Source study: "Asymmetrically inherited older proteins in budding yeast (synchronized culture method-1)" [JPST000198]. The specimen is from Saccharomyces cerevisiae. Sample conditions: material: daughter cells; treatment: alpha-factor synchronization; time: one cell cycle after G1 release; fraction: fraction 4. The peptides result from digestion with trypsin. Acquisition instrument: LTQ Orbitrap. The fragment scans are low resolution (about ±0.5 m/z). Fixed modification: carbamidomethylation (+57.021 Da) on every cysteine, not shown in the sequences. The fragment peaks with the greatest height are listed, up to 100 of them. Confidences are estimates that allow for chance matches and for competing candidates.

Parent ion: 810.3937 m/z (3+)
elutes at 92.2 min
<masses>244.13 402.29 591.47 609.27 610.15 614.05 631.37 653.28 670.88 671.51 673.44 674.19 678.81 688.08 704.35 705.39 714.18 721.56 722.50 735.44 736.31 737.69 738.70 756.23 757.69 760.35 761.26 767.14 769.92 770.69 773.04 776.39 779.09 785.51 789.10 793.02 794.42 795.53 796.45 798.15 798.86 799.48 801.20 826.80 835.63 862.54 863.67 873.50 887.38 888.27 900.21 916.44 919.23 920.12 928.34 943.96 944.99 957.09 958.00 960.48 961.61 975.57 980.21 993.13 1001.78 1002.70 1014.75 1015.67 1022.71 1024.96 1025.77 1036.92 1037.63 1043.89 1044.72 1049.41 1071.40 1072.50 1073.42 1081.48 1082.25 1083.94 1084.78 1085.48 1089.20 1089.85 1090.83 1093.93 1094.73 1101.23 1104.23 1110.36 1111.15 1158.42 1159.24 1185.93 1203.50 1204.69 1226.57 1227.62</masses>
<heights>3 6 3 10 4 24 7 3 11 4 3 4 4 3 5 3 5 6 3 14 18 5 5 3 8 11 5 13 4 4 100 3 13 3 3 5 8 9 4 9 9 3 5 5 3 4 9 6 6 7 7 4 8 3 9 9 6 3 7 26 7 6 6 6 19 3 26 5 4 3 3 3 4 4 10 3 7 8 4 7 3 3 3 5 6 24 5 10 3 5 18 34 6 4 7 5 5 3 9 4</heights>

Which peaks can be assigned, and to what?
244.13: y2+; 402.29: y4+; 614.05: y11++; 631.37: y6+; 704.35: b6+; 705.39: b6+ isotope; 735.44: b13++; 760.35: y7+; 761.26: y7+ isotope; 773.04: y21+++; 779.09: b14++; 798.15: y15-H2O++; 863.67: y16++; 873.50: y8+; 916.44: b8+; 919.23: y17-H2O++; 928.34: y17++; 960.48: y9+; 961.61: y9+ isotope; 1001.78: y18++; 1014.75: b18++; 1093.93: b20++; 1110.36: y20++; 1203.50: b11+; 1204.69: b11+ isotope; 1226.57: y11+; 1227.62: y11+ isotope

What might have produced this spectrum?
LPGCFEIVSSIHESIENDSAPK
Posterior probability: 0.99

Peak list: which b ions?
b6, b8, b11, b13, b14, b18 and b20.

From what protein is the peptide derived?
Glutamate decarboxylase (GAD1, Q04792), residues 405 to 426.

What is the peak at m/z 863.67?
Assignment for m/z 863.67: y16++, i.e. the last 16 residues (IVSSIHESIENDSAPK), charge 2+.